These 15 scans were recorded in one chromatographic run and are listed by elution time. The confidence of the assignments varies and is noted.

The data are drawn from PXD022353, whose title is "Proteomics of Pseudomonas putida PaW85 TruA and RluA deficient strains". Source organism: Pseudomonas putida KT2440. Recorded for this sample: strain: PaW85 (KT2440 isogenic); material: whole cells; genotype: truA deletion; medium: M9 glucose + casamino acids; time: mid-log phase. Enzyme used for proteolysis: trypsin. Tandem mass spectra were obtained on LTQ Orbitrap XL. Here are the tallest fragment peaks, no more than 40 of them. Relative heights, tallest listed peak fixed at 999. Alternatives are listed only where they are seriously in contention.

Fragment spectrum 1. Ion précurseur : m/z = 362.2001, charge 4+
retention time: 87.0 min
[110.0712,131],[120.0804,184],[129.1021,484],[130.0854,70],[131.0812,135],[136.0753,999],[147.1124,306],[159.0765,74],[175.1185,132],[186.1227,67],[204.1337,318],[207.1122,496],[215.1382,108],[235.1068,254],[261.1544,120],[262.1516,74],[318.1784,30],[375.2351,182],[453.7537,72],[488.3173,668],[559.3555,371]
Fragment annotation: 175.12: y1, 262.15: y2, 375.24: y3, 120.08: immonium F
Shortlist: {"FLNLIAGEPDISR at M+1": "75%", "GTRQNDGTLKLSR": "10%"}
The fragments do not clearly separate these candidates.

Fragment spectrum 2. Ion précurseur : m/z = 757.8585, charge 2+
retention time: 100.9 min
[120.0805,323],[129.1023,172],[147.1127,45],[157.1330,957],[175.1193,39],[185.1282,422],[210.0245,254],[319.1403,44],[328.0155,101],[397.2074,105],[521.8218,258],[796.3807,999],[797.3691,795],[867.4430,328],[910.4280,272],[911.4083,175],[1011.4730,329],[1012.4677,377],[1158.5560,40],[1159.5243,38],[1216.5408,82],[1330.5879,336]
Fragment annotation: 147.11: y1, 397.21: y3, 796.38: y7, 911.41: y8, 1159.52: y10, 1216.54: y11, 1330.59: y12, 185.13: b2, 129.10: y1-H2O, 157.13: a2, 319.14: int NGF, 120.08: immonium F
Shortlist: {"ALNGFTN[Deamidated]PSTNSYK": "35%", "ALNGFTNPSTN[Deamidated]SYK": "35%", "ALN[Deamidated]GFTNPSTNSYK": "30%"}
Positional isomers that this scan does not fully resolve.
Organism: Pseudomonas putida

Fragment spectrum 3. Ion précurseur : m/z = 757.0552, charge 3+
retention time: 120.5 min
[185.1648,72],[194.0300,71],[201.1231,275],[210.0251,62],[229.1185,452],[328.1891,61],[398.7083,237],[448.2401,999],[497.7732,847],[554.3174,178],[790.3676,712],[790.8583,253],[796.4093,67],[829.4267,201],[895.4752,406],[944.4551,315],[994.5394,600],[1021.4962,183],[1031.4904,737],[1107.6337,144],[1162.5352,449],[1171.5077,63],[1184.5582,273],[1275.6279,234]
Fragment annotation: 829.43: y9, 944.46: y10, 1031.49: y11, 1162.54: y12, 1275.63: y13, 796.41: b8, 398.71: b8²⁺, 895.48: b9, 448.24: b9²⁺, 994.54: b10, 497.77: b10²⁺, 1107.63: b11, 554.32: b11²⁺
Shortlist: {"GQARPGTQVVIMSN[Deamidated]GGFGGLHGK": "90%"}
Chemical formula: C97H157N31O30S
Precursor mass error: +0.2 ppm
Bonds covered: 7 of 22
Organism: Pseudomonas putida

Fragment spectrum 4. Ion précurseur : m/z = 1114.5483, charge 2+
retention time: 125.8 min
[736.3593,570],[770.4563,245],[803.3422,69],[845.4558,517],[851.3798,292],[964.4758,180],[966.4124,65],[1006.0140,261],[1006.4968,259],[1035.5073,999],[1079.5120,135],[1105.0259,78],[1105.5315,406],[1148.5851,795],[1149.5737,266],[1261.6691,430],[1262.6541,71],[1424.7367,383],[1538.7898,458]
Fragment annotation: 736.36: y7, 851.38: y8, 964.48: y9, 1035.51: y10, 1148.59: y11, 1261.67: y12, 1424.74: y13, 1538.79: y14, 1006.01: y18²⁺, 803.34: b7, 966.41: b8, 1079.51: b9, 1105.03: p-H2O²⁺, 1105.53: p-NH3²⁺
Shortlist: {"TDTQDKNYIIALDQGTTSSR at M+1": "90%"}
Chemical formula: C92H151N27O37
Bonds covered: 9 of 19
Organism: Pseudomonas putida

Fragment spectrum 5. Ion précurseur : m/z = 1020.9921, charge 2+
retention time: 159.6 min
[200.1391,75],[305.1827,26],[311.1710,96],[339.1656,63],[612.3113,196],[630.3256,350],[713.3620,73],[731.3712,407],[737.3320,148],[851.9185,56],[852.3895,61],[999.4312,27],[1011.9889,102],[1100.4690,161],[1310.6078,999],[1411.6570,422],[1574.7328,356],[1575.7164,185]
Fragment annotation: 305.18: y3, 737.33: y7, 999.43: y9, 1100.47: y10, 1310.61: y12, 1411.66: y13, 1574.73: y14, 851.92: y15²⁺, 339.17: b4, 630.33: b6, 731.37: b7, 200.14: y2-H2O, 612.31: b6-H2O, 713.36: b7-H2O, 311.17: a4, 1011.99: p-H2O²⁺
Shortlist: {"AN[Ammonia-loss]GLKYTPITFDTSDESAK": "35%"}

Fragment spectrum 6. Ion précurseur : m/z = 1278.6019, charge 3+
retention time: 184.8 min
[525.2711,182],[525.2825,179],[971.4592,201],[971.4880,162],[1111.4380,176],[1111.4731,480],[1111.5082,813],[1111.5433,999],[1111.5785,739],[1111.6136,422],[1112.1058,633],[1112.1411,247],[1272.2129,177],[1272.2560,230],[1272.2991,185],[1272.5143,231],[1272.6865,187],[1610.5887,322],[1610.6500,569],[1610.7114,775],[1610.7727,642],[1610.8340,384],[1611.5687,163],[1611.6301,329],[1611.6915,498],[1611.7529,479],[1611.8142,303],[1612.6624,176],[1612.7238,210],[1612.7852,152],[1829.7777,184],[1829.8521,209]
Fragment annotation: 1111.54: y18²⁺, 525.28: b5, 971.46: b9, 1610.71: b15, 1829.85: y31-NH3²⁺, 1272.26: p-NH3³⁺
Shortlist: {"GVRPDMVTDQTSAHDPLNGYLPAGWTWEQYRDR at M+2": "55%"}

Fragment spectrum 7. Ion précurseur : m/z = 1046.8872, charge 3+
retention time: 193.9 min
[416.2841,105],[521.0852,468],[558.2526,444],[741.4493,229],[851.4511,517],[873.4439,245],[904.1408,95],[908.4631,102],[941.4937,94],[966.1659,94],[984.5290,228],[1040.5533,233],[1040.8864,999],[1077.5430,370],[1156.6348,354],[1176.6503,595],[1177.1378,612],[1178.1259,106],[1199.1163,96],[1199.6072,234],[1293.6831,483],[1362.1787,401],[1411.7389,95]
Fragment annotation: 416.28: y4, 741.45: y7, 1156.63: y11, 1293.68: y12, 1176.65: y22²⁺, 558.25: b4, 873.44: b15²⁺, 1077.54: b19²⁺, 1199.12: b21²⁺, 1040.55: p-H2O³⁺, 1040.89: p-NH3³⁺
Shortlist: {"EIWEIDPAKHEQGLVVHTAGWPLDVVAK at M+1": "90%"}
Chemical formula: C145H221N37O41
Bonds covered: 8 of 27
Organism: Pseudomonas putida

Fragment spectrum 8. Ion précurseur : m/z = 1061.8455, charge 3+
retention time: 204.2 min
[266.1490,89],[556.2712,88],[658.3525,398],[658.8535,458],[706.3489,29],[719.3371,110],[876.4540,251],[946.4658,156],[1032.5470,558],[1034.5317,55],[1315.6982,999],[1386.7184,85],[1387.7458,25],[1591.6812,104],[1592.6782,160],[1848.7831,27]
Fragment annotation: 266.15: y4²⁺, 706.35: b7, 556.27: b10²⁺, 876.45: b16-H2O²⁺
Shortlist: {"GFTTGELYKNGFAINRGSYSSPDTSNIER at M+2": "30%", "SMRMNIFGRGQGLDGDETTTGAIC[Carbamidomethyl]IAGQAR": "5%"}
The fragments do not clearly separate these candidates.

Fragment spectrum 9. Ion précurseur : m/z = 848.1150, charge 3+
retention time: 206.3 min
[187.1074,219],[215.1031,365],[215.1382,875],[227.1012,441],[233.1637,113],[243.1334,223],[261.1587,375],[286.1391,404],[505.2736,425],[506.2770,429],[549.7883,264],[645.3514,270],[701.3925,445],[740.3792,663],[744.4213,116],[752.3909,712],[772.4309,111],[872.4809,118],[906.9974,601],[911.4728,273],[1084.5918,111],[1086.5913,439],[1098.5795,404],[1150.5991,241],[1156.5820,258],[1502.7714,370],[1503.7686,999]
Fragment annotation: 701.39: y6, 772.43: y7, 1086.59: y10, 1084.59: y20²⁺, 243.13: b2, 1156.58: b11, 215.14: a2
Shortlist: {"EIMALADRANAWIADKAPWSLAK at M+1": "90%"}
Chemical formula: C115H181N31O32S
Bonds covered: 6 of 22
Organism: Pseudomonas putida

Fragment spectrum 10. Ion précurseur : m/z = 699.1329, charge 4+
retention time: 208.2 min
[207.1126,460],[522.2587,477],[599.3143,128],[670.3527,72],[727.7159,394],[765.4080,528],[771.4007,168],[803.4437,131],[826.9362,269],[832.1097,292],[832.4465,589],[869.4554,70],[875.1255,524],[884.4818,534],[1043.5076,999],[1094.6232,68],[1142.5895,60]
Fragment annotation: 1043.51: y9, 522.26: y9²⁺, 1142.59: y10, 670.35: b6, 771.40: b7, 884.48: b8, 1094.62: b10
Shortlist: {"GRILDDTLPLLAEAGIVPTENPDKSR at M+3": "60%"}

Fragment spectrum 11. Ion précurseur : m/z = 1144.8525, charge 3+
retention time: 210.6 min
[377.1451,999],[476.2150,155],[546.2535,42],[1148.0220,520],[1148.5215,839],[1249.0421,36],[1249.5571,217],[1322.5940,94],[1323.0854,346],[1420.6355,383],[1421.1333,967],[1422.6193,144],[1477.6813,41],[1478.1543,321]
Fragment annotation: 1148.02: y20²⁺, 1249.04: y22²⁺, 1322.59: y23²⁺, 1420.64: y25²⁺, 1477.68: y26²⁺, 377.15: b3, 476.22: b4, 1421.13: b25²⁺, 546.25: int PVFSD, 1148.52: y20²⁺ M+1, 1323.09: y23²⁺ M+1
Shortlist: {"NDFVNPVFSDPTWGVSDQDMFDRGNEELAK at M+3": "35%", "NDFVNPVFSDPTWGVSDQDMFDRGN[Deamidated]EELAK at M+2": "15%"}
The extra dalton could be deamidation or an isotope peak.

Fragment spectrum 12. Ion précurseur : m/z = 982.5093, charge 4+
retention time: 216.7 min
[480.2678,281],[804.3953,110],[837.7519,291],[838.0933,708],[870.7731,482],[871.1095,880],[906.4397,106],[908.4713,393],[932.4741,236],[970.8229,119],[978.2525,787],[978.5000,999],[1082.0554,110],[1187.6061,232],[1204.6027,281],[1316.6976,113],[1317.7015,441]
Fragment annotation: no ion series assigned
Shortlist: not identified

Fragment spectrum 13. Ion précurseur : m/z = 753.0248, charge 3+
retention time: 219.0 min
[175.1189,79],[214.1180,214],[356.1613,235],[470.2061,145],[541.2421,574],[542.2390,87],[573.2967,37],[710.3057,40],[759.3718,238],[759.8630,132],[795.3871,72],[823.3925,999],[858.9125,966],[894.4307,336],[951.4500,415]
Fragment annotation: 175.12: y1, 573.30: y10²⁺, 759.37: y13²⁺, 823.39: y15²⁺, 858.91: y16²⁺, 894.43: y17²⁺, 951.45: y18²⁺, 356.16: b3, 470.21: b4, 541.24: b5, 214.12: int VN
Shortlist: {"C[Pyro-carbamidomethyl]LVNAAGAWADRVAEQC[Carbamidomethyl]GVAR": "40%"}

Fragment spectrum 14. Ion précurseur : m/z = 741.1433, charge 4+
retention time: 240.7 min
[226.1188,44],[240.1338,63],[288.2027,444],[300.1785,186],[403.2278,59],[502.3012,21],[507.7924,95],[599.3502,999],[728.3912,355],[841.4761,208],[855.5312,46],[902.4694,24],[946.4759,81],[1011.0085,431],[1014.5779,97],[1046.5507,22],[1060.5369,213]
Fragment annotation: 288.20: y2, 403.23: y3, 502.30: y4, 599.35: y5, 300.18: y5²⁺, 728.39: y6, 841.48: y7, 855.53: b9, 946.48: b17²⁺, 1011.01: b18²⁺, 1060.54: b19²⁺
Shortlist: {"VKGGVTTVLITEYHMFDEVIEPVDLR at M+1": "65%", "VKGGVTTVLITEYHMFEDVIEPVDLR at M+1": "25%"}
The fragments do not clearly separate these candidates.

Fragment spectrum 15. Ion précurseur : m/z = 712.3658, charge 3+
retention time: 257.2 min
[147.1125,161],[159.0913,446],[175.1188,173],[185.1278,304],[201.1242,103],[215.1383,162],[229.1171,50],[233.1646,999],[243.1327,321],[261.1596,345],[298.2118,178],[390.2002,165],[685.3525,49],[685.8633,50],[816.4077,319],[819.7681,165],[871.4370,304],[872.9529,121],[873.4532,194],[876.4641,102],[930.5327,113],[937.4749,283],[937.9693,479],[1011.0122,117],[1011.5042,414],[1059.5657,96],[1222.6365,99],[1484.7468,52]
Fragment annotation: 147.11: y1, 930.53: y8, 1059.57: y9, 1222.64: y10, 685.35: y11²⁺, 1484.75: y12, 816.41: y13²⁺, 872.95: y14²⁺, 937.47: y15²⁺, 1011.01: y16²⁺, 261.16: b2, 390.20: b3, 937.97: b15²⁺, 233.16: a2, 215.14: int EL-CO, 243.13: int EL, 873.45: y14²⁺ M+1
Shortlist: {"LFELFDFYESEANRLIK at M+1": "99%"}
Chemical formula: C101H148N22O29
Bonds covered: 11 of 16
Organism: Pseudomonas putida